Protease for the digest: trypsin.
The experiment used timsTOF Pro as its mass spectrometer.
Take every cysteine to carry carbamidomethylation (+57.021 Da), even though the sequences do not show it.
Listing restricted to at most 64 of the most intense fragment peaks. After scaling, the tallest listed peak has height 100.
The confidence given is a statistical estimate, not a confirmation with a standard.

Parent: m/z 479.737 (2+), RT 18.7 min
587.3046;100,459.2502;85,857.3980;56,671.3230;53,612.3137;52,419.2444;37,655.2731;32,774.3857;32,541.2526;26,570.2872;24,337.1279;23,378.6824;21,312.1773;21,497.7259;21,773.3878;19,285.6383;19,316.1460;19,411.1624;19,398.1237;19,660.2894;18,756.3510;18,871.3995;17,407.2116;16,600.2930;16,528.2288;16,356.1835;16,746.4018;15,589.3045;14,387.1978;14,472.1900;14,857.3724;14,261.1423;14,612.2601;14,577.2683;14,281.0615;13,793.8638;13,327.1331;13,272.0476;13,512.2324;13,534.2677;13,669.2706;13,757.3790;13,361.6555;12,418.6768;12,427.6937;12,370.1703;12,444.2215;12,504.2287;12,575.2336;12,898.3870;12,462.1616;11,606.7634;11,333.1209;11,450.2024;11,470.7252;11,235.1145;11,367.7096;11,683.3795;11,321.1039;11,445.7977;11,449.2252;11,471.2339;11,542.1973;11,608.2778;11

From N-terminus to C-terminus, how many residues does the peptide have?
The peptide is 7 residues long.

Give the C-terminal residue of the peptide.
Arginine [R].

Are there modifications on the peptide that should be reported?
No, there is none to report.

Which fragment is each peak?
312.18 y2 +HR | 459.25 y3 +F | 587.30 y4 +Q | 773.39 y5 +W | 387.20 y5²⁺ | 444.22 y6²⁺ +N | 570.29 y4-NH3 | 285.64 y4-NH3²⁺ | 756.35 y5-NH3 | 378.68 y5-NH3²⁺ | 470.73 precursor-H2O²⁺ | 471.23 precursor-NH3²⁺

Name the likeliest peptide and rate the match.
ANWQFHR, confident

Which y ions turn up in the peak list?
y2, y3, y4, y5 and y6.